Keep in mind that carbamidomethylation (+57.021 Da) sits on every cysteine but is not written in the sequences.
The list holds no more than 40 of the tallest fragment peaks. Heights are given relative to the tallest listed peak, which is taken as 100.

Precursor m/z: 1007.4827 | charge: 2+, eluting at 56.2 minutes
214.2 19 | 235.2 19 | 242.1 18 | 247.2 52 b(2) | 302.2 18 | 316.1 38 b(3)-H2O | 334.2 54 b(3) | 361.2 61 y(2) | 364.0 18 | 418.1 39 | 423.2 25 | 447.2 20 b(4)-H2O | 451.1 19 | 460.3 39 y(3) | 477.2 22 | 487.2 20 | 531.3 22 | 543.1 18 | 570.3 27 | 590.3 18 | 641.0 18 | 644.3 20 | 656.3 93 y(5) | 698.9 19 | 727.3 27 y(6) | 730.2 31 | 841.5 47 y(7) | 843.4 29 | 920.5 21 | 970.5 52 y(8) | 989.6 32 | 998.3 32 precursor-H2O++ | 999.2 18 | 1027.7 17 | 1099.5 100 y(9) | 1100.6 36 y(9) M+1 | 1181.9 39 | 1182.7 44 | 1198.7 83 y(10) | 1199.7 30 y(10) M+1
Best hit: VM(+15.99)SMGFFVEENAPVVWR 99%
Modified residues: oxidation on M2 | Formula: C92H136N22O25S2 | Calculated monoisotopic mass: 2012.9488 Da | Precursor mass error: +1.0 ppm | Bonds covered: 10 of 16 | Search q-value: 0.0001 | Organism: Bacillus subtilis | Observed mass: 2012.951 Da | Residues whose order the peaks leave open: V1-M2, M4-F7, P13-V14, W16-R17

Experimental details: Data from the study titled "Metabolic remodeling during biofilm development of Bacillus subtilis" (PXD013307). The sample was taken from Bacillus subtilis subsp. subtilis NCIB 3610 = ATCC 6051 = DSM 10. Experimental condition: strain: NCIB 3610; material: pellicle biofilm cells; time: 28 h. Digestion was done with trypsin. Fragmented using HCD. Fragment m/z values are accurate only to about 0.5.